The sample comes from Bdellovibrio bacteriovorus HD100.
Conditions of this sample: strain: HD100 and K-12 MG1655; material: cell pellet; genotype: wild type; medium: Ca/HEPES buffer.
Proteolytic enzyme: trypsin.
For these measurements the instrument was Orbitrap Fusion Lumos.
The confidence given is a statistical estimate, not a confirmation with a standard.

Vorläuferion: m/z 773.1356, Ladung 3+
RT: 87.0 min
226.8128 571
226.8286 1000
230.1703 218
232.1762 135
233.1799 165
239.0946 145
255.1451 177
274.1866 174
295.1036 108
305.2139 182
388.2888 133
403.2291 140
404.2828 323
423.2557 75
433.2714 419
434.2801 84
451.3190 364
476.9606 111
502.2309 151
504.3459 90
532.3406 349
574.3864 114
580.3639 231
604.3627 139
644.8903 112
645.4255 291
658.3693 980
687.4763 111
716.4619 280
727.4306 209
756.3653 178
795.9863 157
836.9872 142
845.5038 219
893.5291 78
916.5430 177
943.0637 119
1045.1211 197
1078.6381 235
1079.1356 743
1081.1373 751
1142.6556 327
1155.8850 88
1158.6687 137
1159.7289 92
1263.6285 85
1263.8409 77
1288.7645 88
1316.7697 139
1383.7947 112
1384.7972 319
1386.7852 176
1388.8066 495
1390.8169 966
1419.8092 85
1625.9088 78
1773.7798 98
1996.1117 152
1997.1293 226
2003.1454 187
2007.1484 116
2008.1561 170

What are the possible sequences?
(+304.21)-QVLAEALEK(+304.21)FEK(+304.21) 99%

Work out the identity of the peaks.
y(1) = 451.32; y(2) = 580.36; y(3) = 727.43; y(4) = 1159.73; y(5) = 1288.76; y(5)^2+ = 644.89; y(9)^2+ = 836.99; y(10)^2+ = 893.53; y(11)^2+ = 943.06; b(1) = 433.27; b(2) = 532.34; b(3) = 645.43; b(4) = 716.46; b(5) = 845.50; b(6) = 916.54; b(8) = 1158.67; b(9)^2+ = 795.99; a(2) = 504.35; cleaved tag = 305.21

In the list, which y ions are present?
y1, y2, y3, y4, y5, y9, y10 and y11.

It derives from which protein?
Maltose/maltodextrin transport permease homologue (malF, Q6MNM0), residues 35 to 46.

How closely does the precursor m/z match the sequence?
Taking 773.1364 as the calculated m/z, the error equals -1.1 ppm.

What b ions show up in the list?
b1, b2, b3, b4, b5, b6, b8 and b9.